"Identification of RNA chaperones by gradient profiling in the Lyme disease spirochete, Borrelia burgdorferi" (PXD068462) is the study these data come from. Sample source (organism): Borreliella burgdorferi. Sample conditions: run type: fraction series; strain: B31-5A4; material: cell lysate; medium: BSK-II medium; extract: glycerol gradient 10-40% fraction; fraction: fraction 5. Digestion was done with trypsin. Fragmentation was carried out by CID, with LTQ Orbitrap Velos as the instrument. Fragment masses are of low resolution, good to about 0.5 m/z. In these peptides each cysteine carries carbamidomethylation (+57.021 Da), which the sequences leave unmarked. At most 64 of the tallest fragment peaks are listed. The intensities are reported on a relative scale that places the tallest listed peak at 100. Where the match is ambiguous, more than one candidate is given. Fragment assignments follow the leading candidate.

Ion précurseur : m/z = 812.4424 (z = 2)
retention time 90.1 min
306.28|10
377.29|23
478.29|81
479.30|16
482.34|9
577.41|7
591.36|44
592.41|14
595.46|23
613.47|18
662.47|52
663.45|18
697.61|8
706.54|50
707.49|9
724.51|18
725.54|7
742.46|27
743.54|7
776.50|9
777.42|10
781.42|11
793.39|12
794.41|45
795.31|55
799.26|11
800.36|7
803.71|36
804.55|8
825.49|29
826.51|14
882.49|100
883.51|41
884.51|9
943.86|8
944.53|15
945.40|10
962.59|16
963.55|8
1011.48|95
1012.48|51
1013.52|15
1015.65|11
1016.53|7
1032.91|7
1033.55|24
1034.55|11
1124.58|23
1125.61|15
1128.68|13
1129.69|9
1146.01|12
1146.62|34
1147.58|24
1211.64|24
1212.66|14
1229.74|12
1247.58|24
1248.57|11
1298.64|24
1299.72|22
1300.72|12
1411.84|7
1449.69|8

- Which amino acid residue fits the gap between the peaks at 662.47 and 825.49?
  The spacing comes out at 163.02. That corresponds to tyrosine (Y), residue mass 163.06.

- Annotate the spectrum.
  306.28: y2 +MR
377.29: y3 +A
478.29: y4 +T
591.36: y5 +I
662.47: y6 +A
825.49: y7 +Y
882.49: y8 +G
1011.48: y9 +E
1124.58: y10 +I
1211.64: y11 +S
1298.64: y12 +S
1411.84: y13 +L
706.54: y13++
613.47: b6
742.46: b7 +E
962.59: b9 +GY
1033.55: b10 +A
1146.62: b11 +I
1247.58: b12 +T
1449.69: b14 +AM
697.61: y13-H2O++
482.34: b5-H2O
595.46: b6-H2O
724.51: b7-H2O
781.42: b8-H2O
944.53: b9-H2O
1015.65: b10-H2O
1128.68: b11-H2O
1229.74: b12-H2O
803.71: p-H2O++
479.30: y4 13C
592.41: y5 13C
663.45: y6 13C
725.54: b7-H2O 13C
743.54: b7 13C
826.51: y7 13C
883.51: y8 13C
945.40: b9-H2O 13C
963.55: b9 13C
1012.48: y9 13C
1034.55: b10 13C
1125.61: y10 13C
1129.69: b11-H2O 13C
1147.58: b11 13C
1212.66: y11 13C
1248.57: b12 13C
1299.72: y12 13C

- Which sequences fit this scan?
  VLLSSIEGYAITAMR (confident, 99%)

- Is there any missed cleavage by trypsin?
  No missed sites.

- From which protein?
  DNA-directed RNA polymerase subunit alpha (rpoA, O51455), residues 50 to 64.

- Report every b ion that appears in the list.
  b6, b7, b9, b10, b11, b12 and b14.